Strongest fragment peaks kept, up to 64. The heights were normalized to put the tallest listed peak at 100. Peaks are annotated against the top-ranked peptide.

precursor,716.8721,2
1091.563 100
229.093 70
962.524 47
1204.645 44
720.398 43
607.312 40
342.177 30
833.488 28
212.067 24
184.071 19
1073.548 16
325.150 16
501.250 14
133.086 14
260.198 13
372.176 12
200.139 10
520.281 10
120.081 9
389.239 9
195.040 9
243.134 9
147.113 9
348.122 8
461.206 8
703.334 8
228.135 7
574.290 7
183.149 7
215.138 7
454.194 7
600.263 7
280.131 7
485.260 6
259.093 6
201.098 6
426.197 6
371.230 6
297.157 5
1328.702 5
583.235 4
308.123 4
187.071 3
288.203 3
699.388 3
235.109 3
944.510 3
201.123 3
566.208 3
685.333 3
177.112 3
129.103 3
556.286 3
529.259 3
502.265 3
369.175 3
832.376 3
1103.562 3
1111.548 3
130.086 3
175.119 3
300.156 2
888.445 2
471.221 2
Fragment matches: 1091.563 [y9]; 229.093 [b2]; 962.524 [y8]; 1204.645 [y10]; 720.398 [y6]; 607.312 [y5]; 342.177 [b3]; 833.488 [y7]; 212.067 [b2-NH3]; 1073.548 [y9-H2O]; 325.150 [b3-NH3]; 260.198 [y2]; 372.176 [internal LEE]; 200.139 [internal NL-CO]; 520.281 [y4]; 389.239 [y3]; 243.134 [internal LE]; 147.113 [y1]; 348.122 [internal SME]; 461.206 [internal LSME]; 228.135 [internal NL]; 215.138 [internal LE-CO]; 454.194 [b4-NH3]; 600.263 [b5]; 485.260 [internal LEEI]; 259.093 [internal EE]; 201.098 [a2]; 371.230 [y3-H2O]; 583.235 [b5-NH3]; 944.510 [y8-H2O]; 201.123 [internal LS]; 129.103 [y1-H2O]; 502.265 [y4-H2O]; 130.086 [y1-NH3]; 471.221 [b4]
Sequence: NNLEEILSMELK
Conf.: 99%
Elemental formula: C61H105N15O22S | Explained intensity: 79% | Backbone bonds with an ion: 10 of 11 | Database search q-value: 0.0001 | Neutral mass: 1431.730 Da | Order not shown by the fragments: none

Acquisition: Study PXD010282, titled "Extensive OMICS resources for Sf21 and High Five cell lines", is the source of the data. The study covers Spodoptera frugiperda and Trichoplusia ni. Sample conditions: strain: High Five; material: cells; extract: tryptic peptides, high pH reversed-phase prefractionated; method: MaxQuant Andromeda peak list, HCD FTMS. The enzyme used for digestion was trypsin. These are deconvoluted peaks, so an ion of higher charge, the precursor included, can appear at its 1+ m/z.